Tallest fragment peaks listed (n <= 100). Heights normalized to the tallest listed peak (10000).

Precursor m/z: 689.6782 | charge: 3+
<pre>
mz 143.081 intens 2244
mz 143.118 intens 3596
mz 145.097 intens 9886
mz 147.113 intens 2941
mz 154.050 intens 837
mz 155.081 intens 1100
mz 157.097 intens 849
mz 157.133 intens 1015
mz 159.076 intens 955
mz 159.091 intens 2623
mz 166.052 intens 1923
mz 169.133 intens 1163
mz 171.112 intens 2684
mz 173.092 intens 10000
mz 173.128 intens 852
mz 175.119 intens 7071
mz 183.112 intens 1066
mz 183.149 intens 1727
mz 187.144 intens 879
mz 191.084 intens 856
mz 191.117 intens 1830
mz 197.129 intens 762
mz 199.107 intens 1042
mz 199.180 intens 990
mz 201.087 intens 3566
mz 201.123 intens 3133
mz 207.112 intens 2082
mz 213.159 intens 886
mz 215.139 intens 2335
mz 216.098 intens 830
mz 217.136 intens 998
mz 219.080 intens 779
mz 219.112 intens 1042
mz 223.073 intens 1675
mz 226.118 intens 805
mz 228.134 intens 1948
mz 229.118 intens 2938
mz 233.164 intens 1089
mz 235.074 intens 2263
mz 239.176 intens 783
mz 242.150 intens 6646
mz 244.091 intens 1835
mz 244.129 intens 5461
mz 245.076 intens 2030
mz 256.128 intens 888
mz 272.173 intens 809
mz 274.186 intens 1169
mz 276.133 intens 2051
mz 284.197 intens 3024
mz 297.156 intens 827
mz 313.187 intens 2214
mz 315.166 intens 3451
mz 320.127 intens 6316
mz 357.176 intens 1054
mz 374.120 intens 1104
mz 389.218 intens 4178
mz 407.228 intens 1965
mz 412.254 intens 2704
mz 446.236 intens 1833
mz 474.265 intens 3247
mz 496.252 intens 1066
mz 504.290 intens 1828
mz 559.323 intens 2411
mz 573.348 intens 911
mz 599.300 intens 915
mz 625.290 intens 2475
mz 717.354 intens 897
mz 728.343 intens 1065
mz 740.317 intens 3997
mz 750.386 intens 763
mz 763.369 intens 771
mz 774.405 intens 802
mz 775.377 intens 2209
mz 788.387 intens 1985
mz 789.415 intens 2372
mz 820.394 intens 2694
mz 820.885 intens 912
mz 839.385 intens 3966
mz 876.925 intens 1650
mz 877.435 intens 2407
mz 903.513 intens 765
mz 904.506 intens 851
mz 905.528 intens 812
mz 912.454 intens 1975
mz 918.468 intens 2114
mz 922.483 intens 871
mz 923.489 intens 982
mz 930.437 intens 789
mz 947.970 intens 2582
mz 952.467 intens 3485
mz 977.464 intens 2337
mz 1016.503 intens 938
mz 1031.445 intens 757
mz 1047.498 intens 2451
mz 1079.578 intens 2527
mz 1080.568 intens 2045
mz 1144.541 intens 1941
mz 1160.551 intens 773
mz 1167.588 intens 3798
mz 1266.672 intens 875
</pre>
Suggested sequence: TAAAIDEEVSKLVDEAYSR
Reliability: firm, 99%
Competing matches: none found
Mods: none; Molecular formula: C88H143N23O34; Mass error: -1.9 ppm; Share of listed intensity explained: 35%; Bond coverage: 13 of 18; Precursor neutral mass: 2066.013 Da; Cleavage: one end was not made by the enzyme; Order not fixed by the main ion series: T1-A2, D6-E8, A16-S18
What each peak is:
175.119 y1
496.252 y4
625.290 y5
740.317 y6
839.385 y7
952.467 y8
1080.568 y9
1167.588 y10
1266.672 y11
820.394 y14^2
876.925 y15^2
912.454 y16^2
947.970 y17^2
173.092 b2
244.129 b3
315.166 b4
155.081 b2-H2O
226.118 b3-H2O
297.156 b4-H2O
145.097 a2
374.120 int(DEE)
877.435 y15^2+i

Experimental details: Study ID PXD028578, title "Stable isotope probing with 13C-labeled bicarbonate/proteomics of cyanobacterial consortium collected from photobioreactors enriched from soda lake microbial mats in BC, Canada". The sample is from Phormidium sp. OSCR. Sample details: material: cell pellet; treatment: 13C-bicarbonate (2% 13C); setting: stirred photobioreactor, 16:8 h light:dark. The sample was digested using trypsin. Acquisition details: instrument Q Exactive, fragmentation HCD.